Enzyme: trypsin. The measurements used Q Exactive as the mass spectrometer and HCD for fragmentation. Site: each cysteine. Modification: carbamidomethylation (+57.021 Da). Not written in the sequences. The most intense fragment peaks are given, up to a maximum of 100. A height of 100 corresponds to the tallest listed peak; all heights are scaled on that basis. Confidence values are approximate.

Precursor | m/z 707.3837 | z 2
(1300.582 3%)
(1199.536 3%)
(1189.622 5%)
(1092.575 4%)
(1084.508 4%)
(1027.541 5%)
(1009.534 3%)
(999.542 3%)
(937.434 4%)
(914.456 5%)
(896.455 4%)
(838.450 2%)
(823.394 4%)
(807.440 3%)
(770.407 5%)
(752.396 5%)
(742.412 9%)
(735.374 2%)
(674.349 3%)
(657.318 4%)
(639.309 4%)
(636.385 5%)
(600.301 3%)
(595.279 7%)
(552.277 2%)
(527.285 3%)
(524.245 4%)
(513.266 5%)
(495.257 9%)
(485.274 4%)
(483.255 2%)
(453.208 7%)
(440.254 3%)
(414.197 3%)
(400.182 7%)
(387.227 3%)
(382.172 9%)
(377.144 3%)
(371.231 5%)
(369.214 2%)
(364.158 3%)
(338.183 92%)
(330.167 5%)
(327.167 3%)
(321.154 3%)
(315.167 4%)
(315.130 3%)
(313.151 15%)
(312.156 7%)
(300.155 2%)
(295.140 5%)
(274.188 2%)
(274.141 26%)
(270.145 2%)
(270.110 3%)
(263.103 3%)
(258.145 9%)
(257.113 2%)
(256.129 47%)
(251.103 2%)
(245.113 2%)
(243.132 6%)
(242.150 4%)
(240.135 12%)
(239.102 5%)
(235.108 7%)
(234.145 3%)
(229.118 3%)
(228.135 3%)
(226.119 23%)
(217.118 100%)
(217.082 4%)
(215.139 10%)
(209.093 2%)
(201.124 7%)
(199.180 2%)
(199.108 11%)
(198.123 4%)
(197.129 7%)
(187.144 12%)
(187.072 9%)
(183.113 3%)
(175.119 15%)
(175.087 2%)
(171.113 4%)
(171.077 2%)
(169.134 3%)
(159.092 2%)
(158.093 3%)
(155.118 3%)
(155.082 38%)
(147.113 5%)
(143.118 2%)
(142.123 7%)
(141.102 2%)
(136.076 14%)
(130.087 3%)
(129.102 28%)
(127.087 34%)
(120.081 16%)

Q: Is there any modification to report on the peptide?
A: The answer is no.

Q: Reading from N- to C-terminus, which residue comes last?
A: T (threonine).

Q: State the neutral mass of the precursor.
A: Result 1412.753 Da; calc: (m/z − 1.00728) × 2.

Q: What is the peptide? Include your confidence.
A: {"EKPQSSISGLLGPT": 0.99}

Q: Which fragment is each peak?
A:
* 217.118 = y2
* 274.141 = y3
* 387.227 = y4
* 258.145 = b2
* 483.255 = b4
* 657.318 = b6
* 770.407 = b7
* 914.456 = b9
* 1027.541 = b10
* 199.108 = y2-H2O
* 256.129 = y3-H2O
* 369.214 = y4-H2O
* 240.135 = b2-H2O
* 552.277 = b5-H2O
* 639.309 = b6-H2O
* 752.396 = b7-H2O
* 896.455 = b9-H2O
* 1009.534 = b10-H2O
* 742.412 = a7
* 999.542 = a10
* 295.140 = int. PQS-H2O
* 313.151 = int. PQS
* 371.231 = int. ISGL
* 400.182 = int. PQSS
* 513.266 = int. PQSSI
* 600.301 = int. PQSSIS